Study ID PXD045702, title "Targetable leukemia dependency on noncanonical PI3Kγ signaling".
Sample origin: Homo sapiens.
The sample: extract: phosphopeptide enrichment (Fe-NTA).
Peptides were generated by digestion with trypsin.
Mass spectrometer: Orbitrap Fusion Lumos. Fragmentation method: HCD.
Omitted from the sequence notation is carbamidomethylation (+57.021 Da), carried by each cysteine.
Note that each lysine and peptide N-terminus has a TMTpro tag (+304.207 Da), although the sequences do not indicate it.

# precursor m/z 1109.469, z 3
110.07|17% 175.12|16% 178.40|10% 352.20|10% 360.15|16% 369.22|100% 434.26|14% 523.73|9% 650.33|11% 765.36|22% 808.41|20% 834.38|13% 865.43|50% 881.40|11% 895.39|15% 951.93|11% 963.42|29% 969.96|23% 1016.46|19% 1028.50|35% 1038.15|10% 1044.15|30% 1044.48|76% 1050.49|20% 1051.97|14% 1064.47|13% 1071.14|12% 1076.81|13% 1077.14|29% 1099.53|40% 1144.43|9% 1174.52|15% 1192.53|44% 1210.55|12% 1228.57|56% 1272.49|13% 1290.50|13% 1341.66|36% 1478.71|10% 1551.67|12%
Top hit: ESEDS(ph)ETQPFDTHLEAYGPCLS(ph)PPR
Estimated confidence: fairly confident, 95%
Lower-ranked matches: none found
Mods: phosphorylation on S5 and phosphorylation on S22; Chemical formula: C130[13C]7H207N33[15N]2O55P2S; Intensity explained: 79%; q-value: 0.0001; Source protein: Mediator of DNA damage checkpoint protein 1 (MDC1, Q14676); Location: 759-783; Organism: Homo sapiens
Peaks accounted for:
175.12 y1
369.22 y3
963.42 y8
434.26 b1
650.33 b3
765.36 b4
1290.50 b8
352.20 y3-NH3
808.41 y7-H3PO4
865.43 y8-H3PO4
1028.50 y9-H3PO4
1099.53 y10-H3PO4
1228.57 y11-H3PO4
1341.66 y12-H3PO4
1478.71 y13-H3PO4
969.96 y17-H3PO4²⁺
834.38 b5-H3PO4
1064.47 b7-H3PO4
1144.43 b7-H2O
1192.53 b8-H3PO4
1272.49 b8-H2O
1551.67 b11-H3PO4
895.39 b13-H3PO4²⁺
951.93 b14-H3PO4²⁺
1016.46 b15-H3PO4²⁺
1051.97 b16-H3PO4²⁺
1210.55 b19-H3PO4²⁺
1076.81 precursor-H3PO4³⁺
360.15 int. PFD
110.07 imm. H
1077.14 precursor-H3PO4³⁺ iso1